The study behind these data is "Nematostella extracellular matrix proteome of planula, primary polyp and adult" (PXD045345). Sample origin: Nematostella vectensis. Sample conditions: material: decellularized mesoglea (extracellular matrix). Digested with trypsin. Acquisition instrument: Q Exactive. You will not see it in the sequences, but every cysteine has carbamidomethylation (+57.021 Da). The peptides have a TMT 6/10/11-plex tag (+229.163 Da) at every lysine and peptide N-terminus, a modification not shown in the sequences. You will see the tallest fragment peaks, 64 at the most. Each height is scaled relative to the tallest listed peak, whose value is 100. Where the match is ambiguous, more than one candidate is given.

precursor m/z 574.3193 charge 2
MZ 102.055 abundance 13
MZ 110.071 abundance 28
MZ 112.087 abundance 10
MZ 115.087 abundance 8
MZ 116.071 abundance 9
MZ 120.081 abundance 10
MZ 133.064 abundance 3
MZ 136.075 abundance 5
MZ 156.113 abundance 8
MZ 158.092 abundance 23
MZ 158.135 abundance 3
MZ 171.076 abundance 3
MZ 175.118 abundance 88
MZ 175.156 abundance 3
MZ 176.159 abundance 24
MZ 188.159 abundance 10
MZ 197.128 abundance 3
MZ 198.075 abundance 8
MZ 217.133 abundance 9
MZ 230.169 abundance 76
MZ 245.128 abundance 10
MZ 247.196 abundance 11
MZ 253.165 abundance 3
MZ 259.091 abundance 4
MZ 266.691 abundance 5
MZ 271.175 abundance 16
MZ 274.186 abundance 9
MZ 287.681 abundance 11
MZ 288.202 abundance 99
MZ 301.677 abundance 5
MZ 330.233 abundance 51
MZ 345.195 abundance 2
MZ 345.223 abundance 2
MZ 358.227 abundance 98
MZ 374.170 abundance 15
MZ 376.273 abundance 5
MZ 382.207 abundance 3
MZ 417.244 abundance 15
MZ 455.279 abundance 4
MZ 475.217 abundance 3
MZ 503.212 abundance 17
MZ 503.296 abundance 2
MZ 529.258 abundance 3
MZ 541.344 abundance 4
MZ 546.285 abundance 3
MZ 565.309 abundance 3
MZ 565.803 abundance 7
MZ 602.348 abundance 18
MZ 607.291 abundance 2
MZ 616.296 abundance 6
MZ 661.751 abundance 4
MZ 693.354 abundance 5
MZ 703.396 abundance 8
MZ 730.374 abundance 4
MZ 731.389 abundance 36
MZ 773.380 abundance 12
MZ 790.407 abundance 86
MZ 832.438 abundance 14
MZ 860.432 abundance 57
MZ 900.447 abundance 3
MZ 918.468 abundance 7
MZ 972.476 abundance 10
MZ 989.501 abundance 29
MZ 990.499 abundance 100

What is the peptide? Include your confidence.
QPFEELR
Confidence: 99%
Alternative assignments: -

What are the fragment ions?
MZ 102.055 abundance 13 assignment immonium E
MZ 110.071 abundance 28 assignment ?
MZ 112.087 abundance 10 assignment immonium R-NH3
MZ 115.087 abundance 8 assignment ?
MZ 116.071 abundance 9 assignment ?
MZ 120.081 abundance 10 assignment immonium F
MZ 133.064 abundance 3 assignment ?
MZ 136.075 abundance 5 assignment ?
MZ 156.113 abundance 8 assignment ?
MZ 158.092 abundance 23 assignment y1-NH3
MZ 158.135 abundance 3 assignment ?
MZ 171.076 abundance 3 assignment ?
MZ 175.118 abundance 88 assignment y1
MZ 175.156 abundance 3 assignment ?
MZ 176.159 abundance 24 assignment ?
MZ 188.159 abundance 10 assignment ?
MZ 197.128 abundance 3 assignment ?
MZ 198.075 abundance 8 assignment ?
MZ 217.133 abundance 9 assignment internal PF-CO
MZ 230.169 abundance 76 assignment cleaved tag
MZ 245.128 abundance 10 assignment internal PF
MZ 247.196 abundance 11 assignment ?
MZ 253.165 abundance 3 assignment ?
MZ 259.091 abundance 4 assignment internal EE
MZ 266.691 abundance 5 assignment ?
MZ 271.175 abundance 16 assignment y2-NH3
MZ 274.186 abundance 9 assignment ?
MZ 287.681 abundance 11 assignment ?
MZ 288.202 abundance 99 assignment y2
MZ 301.677 abundance 5 assignment ?
MZ 330.233 abundance 51 assignment a1
MZ 345.195 abundance 2 assignment ?
MZ 345.223 abundance 2 assignment ?
MZ 358.227 abundance 98 assignment b1
MZ 374.170 abundance 15 assignment internal PFE
MZ 376.273 abundance 5 assignment ?
MZ 382.207 abundance 3 assignment ?
MZ 417.244 abundance 15 assignment y3
MZ 455.279 abundance 4 assignment b2
MZ 475.217 abundance 3 assignment ?
MZ 503.212 abundance 17 assignment internal PFEE
MZ 503.296 abundance 2 assignment ?
MZ 529.258 abundance 3 assignment y4-NH3
MZ 541.344 abundance 4 assignment ?
MZ 546.285 abundance 3 assignment y4
MZ 565.309 abundance 3 assignment precursor-H2O²⁺
MZ 565.803 abundance 7 assignment precursor-NH3²⁺
MZ 602.348 abundance 18 assignment b3
MZ 607.291 abundance 2 assignment ?
MZ 616.296 abundance 6 assignment internal PFEEL
MZ 661.751 abundance 4 assignment ?
MZ 693.354 abundance 5 assignment y5
MZ 703.396 abundance 8 assignment a4
MZ 730.374 abundance 4 assignment ?
MZ 731.389 abundance 36 assignment b4
MZ 773.380 abundance 12 assignment y6-NH3
MZ 790.407 abundance 86 assignment y6
MZ 832.438 abundance 14 assignment a5
MZ 860.432 abundance 57 assignment b5
MZ 900.447 abundance 3 assignment ?
MZ 918.468 abundance 7 assignment ?
MZ 972.476 abundance 10 assignment ?
MZ 989.501 abundance 29 assignment ?
MZ 990.499 abundance 100 assignment ?